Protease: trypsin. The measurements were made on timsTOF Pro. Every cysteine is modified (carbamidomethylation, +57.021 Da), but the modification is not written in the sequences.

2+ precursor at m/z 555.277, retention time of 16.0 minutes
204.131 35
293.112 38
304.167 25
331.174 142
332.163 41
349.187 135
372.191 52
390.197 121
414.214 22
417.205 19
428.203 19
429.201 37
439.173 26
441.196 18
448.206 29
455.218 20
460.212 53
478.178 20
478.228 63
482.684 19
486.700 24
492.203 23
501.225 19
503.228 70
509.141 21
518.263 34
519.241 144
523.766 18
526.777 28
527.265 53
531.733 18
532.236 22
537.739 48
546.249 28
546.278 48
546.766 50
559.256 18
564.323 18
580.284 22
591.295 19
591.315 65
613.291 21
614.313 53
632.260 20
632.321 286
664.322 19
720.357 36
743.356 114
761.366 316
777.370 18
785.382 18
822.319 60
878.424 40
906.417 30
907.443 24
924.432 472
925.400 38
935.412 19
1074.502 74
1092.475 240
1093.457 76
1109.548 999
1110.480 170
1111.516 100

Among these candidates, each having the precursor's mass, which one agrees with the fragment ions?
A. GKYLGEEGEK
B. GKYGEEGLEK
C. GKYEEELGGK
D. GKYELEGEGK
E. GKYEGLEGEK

GKYELEGEGK, choice D.

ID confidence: 0.99
Labelled peaks: 1109.548 -> prec, 924.432 -> y8, 761.366 -> y7, 632.321 -> y6, 519.241 -> y5, 331.174 -> b3-H2O, 349.187 -> b3, 390.197 -> y4, 743.356 -> y7-H2O, 591.315 -> b5, 478.228 -> b4, 614.313 -> y6-H2O, 460.212 -> b4-H2O, 372.191 -> y4-H2O, 546.766 -> prec-NH3++, 546.278 -> prec-H2O++, 332.163 -> b3-NH3, 878.424 -> a8, 293.112 -> YE internal, 429.201 -> ELEG internal, 720.357 -> b6, 204.131 -> y2, 906.417 -> b8, 501.225 -> y5-H2O, 777.370 -> b7